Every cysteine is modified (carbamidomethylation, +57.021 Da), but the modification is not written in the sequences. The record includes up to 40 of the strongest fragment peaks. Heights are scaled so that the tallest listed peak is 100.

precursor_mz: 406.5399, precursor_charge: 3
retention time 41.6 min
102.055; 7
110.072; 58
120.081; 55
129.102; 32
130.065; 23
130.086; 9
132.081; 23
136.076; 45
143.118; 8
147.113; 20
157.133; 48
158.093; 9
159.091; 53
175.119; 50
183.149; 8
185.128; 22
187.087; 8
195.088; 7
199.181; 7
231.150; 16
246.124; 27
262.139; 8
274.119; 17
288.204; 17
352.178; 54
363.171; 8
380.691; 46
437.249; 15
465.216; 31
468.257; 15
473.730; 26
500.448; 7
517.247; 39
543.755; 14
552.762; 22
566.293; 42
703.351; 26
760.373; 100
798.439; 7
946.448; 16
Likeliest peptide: LASWGHEYVR (very high)
Modified residues: none
Calculated monoisotopic mass: 1216.5989 Da
Share of listed intensity explained: 74%
Cleavages seen: 8 of 9
From protein: 26S proteasome non-ATPase regulatory subunit 2 (PSMD2, Q13200)
Position in protein: 151-160
Observed mass: 1216.598 Da
Order not fixed by the main ion series: Y8-V9
Ion assignments:
mz,ion
102.055,imm(E)
110.072,imm(H)
136.076,imm(Y)
157.133,a2
158.093,y1-NH3
159.091,imm(W)
175.119,y1
185.128,b2
195.088,internal GH
246.124,internal SW-CO
274.119,internal SW
352.178,y5^2
380.691,y6^2
437.249,y3
465.216,y7-NH3^2
473.730,y7^2
517.247,y8^2
543.755,y9-H2O^2
552.762,y9^2
566.293,y4
703.351,y5
760.373,y6
946.448,y7

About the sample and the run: Biological source: Homo sapiens. The sample: method: Q Exactive, LC-MS/MS. Fragmentation by HCD.